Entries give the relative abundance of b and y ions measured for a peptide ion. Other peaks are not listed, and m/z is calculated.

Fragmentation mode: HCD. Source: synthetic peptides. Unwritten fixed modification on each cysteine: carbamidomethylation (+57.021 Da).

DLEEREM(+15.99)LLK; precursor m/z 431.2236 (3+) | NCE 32
(147.113,63) [y1], (187.144,1) [y3^2], (229.118,23) [b2], (260.197,25) [y2], (358.161,1) [b3]
(373.281,5) [y3], (403.234,9) [y6^2], (467.755,42) [y7^2], (520.316,2) [y4], (532.276,100) [y8^2]
(588.818,6) [y9^2]

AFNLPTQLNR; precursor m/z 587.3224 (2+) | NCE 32
(175.119,3) [y1], (219.113,18) [b2], (289.162,3) [y2], (333.156,37) [b3], (364.706,9) [y6^2]
(402.246,3) [y3], (421.248,1) [y7^2], (446.240,3) [b4], (478.270,1) [y8^2], (530.305,2) [y4]
(543.293,1) [b5], (631.352,6) [y5], (644.340,1) [b6], (728.405,100) [y6], (772.399,1) [b7]
(841.489,8) [y7], (955.532,12) [y8], (1102.600,1) [y9]

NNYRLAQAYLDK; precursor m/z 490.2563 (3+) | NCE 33
(147.113,72) [y1], (229.093,15) [b2], (262.140,100) [y2], (269.647,12) [y4^2], (274.632,6) [b4^2]
(366.693,4) [b6^2], (375.224,70) [y3], (538.287,70) [y4], (539.306,44) [y9^2], (548.258,16) [b4]
(604.315,4) [b10^2], (609.324,92) [y5], (620.838,74) [y10^2], (661.342,16) [b5], (661.828,2) [b11^2]
(677.859,33) [y11^2], (732.379,18) [b6], (737.383,29) [y6], (808.420,9) [y7], (860.437,7) [b7]
(921.504,4) [y8], (931.474,7) [b8]